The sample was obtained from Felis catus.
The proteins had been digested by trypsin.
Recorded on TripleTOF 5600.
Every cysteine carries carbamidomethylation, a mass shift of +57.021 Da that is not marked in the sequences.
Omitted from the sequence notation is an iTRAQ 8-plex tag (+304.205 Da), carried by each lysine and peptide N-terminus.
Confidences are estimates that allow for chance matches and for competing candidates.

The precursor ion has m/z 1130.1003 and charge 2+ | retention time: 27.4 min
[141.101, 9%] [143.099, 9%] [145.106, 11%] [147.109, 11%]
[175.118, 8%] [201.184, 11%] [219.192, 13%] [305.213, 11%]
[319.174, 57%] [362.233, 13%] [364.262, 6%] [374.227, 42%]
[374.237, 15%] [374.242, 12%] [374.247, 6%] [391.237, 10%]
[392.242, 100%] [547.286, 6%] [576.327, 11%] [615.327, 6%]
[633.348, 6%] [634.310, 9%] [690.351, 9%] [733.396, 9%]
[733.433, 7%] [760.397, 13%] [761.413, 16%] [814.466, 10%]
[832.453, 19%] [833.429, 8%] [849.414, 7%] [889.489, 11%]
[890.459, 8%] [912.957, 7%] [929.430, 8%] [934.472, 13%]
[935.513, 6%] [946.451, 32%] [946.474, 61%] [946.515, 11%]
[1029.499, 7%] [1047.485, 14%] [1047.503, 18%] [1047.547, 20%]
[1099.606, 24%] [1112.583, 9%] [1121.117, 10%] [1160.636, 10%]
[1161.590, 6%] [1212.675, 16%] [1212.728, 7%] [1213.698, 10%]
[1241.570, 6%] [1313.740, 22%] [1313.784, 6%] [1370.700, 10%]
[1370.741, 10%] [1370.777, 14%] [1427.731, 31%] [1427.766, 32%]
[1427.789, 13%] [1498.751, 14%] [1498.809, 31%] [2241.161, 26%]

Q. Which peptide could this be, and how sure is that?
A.
1. SPSGGAAGPLLTPSQSLDGSR, probability 99%

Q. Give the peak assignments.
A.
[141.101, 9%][?] [143.099, 9%][?] [145.106, 11%][?] [147.109, 11%][?]
[175.118, 8%][y1] [201.184, 11%][?] [219.192, 13%][?] [305.213, 11%][whole tag]
[319.174, 57%][y3] [362.233, 13%][?] [364.262, 6%][?] [374.227, 42%][?]
[374.237, 15%][?] [374.242, 12%][?] [374.247, 6%][?] [391.237, 10%][?]
[392.242, 100%][b1] [547.286, 6%][y5] [576.327, 11%][b3] [615.327, 6%][?]
[633.348, 6%][b4] [634.310, 9%][y6] [690.351, 9%][?] [733.396, 9%][?]
[733.433, 7%][?] [760.397, 13%][?] [761.413, 16%][b6] [814.466, 10%][?]
[832.453, 19%][b7] [833.429, 8%][y18-H2O++] [849.414, 7%][y8] [889.489, 11%][?]
[890.459, 8%][?] [912.957, 7%][?] [929.430, 8%][y9-NH3] [934.472, 13%][y20++]
[935.513, 6%][?] [946.451, 32%][y9] [946.474, 61%][?] [946.515, 11%][?]
[1029.499, 7%][y10-H2O] [1047.485, 14%][?] [1047.503, 18%][y10] [1047.547, 20%][?]
[1099.606, 24%][b10] [1112.583, 9%][?] [1121.117, 10%][?] [1160.636, 10%][?]
[1161.590, 6%][?] [1212.675, 16%][b11] [1212.728, 7%][?] [1213.698, 10%][?]
[1241.570, 6%][?] [1313.740, 22%][b12] [1313.784, 6%][?] [1370.700, 10%][?]
[1370.741, 10%][y13] [1370.777, 14%][?] [1427.731, 31%][?] [1427.766, 32%][y14]
[1427.789, 13%][?] [1498.751, 14%][?] [1498.809, 31%][y15] [2241.161, 26%][?]

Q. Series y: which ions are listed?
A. y1, y3, y5, y6, y8, y9, y10, y13, y14, y15 and y20.